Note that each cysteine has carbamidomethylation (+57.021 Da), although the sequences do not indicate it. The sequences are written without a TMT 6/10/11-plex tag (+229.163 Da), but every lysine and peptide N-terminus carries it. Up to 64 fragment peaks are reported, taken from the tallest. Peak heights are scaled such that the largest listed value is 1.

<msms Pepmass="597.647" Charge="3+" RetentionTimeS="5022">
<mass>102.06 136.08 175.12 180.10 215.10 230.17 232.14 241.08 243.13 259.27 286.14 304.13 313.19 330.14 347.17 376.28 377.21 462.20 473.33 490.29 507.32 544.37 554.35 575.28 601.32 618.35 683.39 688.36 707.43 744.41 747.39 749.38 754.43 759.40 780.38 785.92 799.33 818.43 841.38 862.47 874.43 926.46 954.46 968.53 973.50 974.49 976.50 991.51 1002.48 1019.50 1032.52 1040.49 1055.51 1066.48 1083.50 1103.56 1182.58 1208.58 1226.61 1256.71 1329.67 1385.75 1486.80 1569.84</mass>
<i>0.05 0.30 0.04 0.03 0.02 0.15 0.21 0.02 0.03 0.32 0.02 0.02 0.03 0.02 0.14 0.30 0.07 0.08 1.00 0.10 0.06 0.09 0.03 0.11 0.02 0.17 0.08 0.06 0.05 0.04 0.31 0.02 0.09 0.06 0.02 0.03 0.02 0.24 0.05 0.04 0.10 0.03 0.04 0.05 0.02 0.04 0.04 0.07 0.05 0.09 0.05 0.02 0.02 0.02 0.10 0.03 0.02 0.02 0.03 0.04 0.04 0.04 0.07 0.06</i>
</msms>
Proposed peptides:
#1 M[+15.9949]LQEAVDALIDN[+0.9840]GR: 0.99
PTMs: oxidation on M1 and deamidation on N12
Chemical formula: C72[13C]4H128N19[15N]O27S
Calculated mass: 1789.9083 Da
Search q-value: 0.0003
Source protein: DNA-directed RNA polymerase subunit beta' (rpoC, P37871)
Position in protein: 287-300
What each peak is:
* 175.12 = y1 +R
* 232.14 = y2 +G
* 347.17 = y3 +N[+0.9840]
* 462.20 = y4 +D
* 575.28 = y5 +I
* 688.36 = y6 +L
* 759.40 = y7 +A
* 874.43 = y8 +D
* 973.50 = y9 +V
* 377.21 = b1 +M[+15.9949]
* 490.29 = b2 +L
* 618.35 = b3 +Q
* 747.39 = b4 +E
* 818.43 = b5 +A
* 1032.52 = b7 +VD
* 1103.56 = b8 +A
* 330.14 = y3-NH3
* 554.35 = b3-CH4SO
* 601.32 = b3-NH3
* 683.39 = b4-CH4SO
* 754.43 = b5-CH4SO
* 968.53 = b7-CH4SO
* 286.14 = AVD internal
* 102.06 = imm. E
* 230.17 = tag ion

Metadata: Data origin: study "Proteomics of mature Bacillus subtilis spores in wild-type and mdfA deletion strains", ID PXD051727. Sample origin: Bacillus subtilis PY79. The protein sample was treated with trypsin for digestion. Spectra from Orbitrap Fusion.